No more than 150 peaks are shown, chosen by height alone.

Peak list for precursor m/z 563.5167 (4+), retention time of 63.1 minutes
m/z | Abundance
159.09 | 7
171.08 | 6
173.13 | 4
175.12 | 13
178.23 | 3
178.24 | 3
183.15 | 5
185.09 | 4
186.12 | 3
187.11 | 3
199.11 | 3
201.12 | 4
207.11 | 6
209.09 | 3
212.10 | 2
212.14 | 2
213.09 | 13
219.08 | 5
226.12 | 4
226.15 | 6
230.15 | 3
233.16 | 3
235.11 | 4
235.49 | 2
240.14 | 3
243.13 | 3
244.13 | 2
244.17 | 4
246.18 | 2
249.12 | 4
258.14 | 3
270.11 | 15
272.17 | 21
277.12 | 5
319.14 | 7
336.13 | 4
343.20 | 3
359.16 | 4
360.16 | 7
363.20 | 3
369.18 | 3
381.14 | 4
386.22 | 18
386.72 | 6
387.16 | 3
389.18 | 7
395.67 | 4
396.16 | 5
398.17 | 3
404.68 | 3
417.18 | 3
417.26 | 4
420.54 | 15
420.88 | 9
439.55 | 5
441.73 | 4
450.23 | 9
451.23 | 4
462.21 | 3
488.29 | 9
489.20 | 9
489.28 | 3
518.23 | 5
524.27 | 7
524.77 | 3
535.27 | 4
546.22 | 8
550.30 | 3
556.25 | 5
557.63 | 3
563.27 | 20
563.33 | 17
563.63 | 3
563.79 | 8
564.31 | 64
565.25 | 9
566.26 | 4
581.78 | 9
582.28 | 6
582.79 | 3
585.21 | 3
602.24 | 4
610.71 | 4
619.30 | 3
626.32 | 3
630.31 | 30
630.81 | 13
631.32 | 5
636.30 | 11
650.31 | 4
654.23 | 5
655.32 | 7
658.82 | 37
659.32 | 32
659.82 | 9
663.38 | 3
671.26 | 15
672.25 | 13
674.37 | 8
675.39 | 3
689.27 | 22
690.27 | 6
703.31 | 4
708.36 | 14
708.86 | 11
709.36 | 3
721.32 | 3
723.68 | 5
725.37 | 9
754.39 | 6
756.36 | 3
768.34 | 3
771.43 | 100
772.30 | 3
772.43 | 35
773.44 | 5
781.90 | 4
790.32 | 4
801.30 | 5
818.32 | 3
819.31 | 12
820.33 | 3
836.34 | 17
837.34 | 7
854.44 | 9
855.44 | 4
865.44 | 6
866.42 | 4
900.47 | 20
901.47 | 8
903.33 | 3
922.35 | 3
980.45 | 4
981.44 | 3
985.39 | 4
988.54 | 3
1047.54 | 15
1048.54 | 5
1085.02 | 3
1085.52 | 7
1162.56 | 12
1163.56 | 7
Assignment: DKDENSFVGPDFEPWANKR [high]
Matched intensity: 59%
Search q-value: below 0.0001
Protein match: VPS35 endosomal protein-sorting factor-like (Vps35l, Q8BWQ6)
Protein's organism: Mus musculus
Precursor neutral mass: 2250.038 Da
Peak annotations:
| m/z | ion |
|---|---|
| 175.12 | y1 |
| 417.26 | y3 |
| 488.29 | y4 |
| 674.37 | y5 |
| 771.43 | y6 |
| 386.22 | y6(2+) |
| 900.47 | y7 |
| 1047.54 | y8 |
| 524.27 | y8(2+) |
| 1162.56 | y9 |
| 581.78 | y9(2+) |
| 630.31 | y10(2+) |
| 420.54 | y10(3+) |
| 658.82 | y11(2+) |
| 439.55 | y11(3+) |
| 708.36 | y12(2+) |
| 244.13 | b2 |
| 359.16 | b3 |
| 602.24 | b5 |
| 689.27 | b6 |
| 836.34 | b7 |
| 441.73 | y7-18(2+) |
| 650.31 | y11-17(2+) |
| 226.12 | b2-18 |
| 171.08 | b3-18(2+) |
| 585.21 | b5-17 |
| 671.26 | b6-18 |
| 672.25 | b6-17 |
| 819.31 | b7-17 |
| 185.09 | PD-28 internal |
| 207.11 | SF-28 internal |
| 213.09 | PD internal |
| 235.11 | SF internal |
| 249.12 | FE-28 internal |
| 270.11 | GPD internal |
| 277.12 | FE internal |
| 360.16 | PDF internal |
| 369.18 | VGPD internal |
| 417.18 | GPDF internal |
| 489.20 | PDFE internal |
| 159.09 | imm. W |
| 386.72 | y6(2+)+i |
| 420.88 | y10(3+)+i |
| 524.77 | y8(2+)+i |
| 582.28 | y9(2+)+i |
| 630.81 | y10(2+)+i |
| 631.32 | y10(2+)+2i |
| 659.32 | y11(2+)+i |
| 659.82 | y11(2+)+2i |
| 690.27 | b6+i |
| 708.86 | y12(2+)+i |
| 709.36 | y12(2+)+2i |
| 772.43 | y6+i |
| 901.47 | y7+i |
| 1048.54 | y8+i |
| 1163.56 | y9+i |

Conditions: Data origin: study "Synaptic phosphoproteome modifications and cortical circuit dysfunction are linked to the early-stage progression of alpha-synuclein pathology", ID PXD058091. Sample origin: Mus musculus. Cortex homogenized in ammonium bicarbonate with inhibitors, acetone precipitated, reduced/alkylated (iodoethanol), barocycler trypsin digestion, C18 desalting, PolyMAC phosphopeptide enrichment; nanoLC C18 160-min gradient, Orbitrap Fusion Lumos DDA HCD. Recorded for this sample: strain: C57; material: sensorimotor cortex homogenate; treatment: alpha-synuclein preformed fibrils; time: 3 months post-injection; extract: phosphopeptide enrichment (PolyMAC). Digest: trypsin. Precursors were fragmented using HCD; instrument: Orbitrap Fusion Lumos.